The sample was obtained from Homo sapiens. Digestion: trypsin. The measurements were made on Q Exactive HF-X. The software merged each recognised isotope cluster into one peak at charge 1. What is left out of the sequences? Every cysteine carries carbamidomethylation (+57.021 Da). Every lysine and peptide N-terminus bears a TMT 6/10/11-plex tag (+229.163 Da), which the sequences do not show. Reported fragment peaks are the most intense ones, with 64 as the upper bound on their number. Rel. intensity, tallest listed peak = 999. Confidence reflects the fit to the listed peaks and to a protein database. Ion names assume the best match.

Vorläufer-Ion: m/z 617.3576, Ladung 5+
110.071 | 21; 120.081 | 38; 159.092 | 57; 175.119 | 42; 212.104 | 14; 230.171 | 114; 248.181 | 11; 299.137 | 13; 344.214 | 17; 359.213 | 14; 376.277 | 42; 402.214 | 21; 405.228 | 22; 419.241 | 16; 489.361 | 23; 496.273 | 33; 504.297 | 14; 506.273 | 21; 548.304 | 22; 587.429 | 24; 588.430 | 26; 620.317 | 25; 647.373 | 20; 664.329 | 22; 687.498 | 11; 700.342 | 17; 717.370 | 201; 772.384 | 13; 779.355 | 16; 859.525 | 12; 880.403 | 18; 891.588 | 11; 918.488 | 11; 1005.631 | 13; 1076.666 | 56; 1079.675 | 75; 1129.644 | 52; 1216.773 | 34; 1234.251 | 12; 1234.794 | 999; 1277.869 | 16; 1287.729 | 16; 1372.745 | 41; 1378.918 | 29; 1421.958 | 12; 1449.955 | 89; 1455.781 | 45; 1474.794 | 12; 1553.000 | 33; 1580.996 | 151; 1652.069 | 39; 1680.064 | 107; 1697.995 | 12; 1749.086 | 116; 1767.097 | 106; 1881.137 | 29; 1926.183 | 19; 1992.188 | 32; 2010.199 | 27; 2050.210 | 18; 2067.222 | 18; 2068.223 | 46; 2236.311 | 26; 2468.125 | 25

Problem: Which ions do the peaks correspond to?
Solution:
- 175.119: y1 +R
- 419.241: y3 +PF
- 506.273: y4 +S
- 620.317: y5 +N
- 717.370: y6 +P
- 587.429: b1 +K
- 1277.869: b5
- 1378.918: b6 +T
- 1449.955: b7 +A
- 1580.996: b8 +M
- 1680.064: b9 +V
- 1767.097: b10 +S
- 2010.199: b12 +WG
- 2067.222: b13 +G
- 402.214: y3-NH3
- 700.342: y6-NH3
- 1749.086: b10-H2O
- 1992.188: b12-H2O
- 2050.210: b13-NH3
- 2236.311: b15-NH3
- 1421.958: a7
- 1553.000: a8
- 1652.069: a9
- 299.137: internal-PNS
- 110.071: Imm-H
- 120.081: Imm-F
- 159.092: Imm-W
- 230.171: intact tag

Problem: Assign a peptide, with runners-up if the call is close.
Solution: KPVKHTAMVSWGGVSIPNSPFR
Estimated probability: 0.99
Not ruled out: none in contention

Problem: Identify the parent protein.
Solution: Filamin-A (FLNA, P21333), residues 739 to 760.

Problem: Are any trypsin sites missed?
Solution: 1, on the C-terminal side of K4.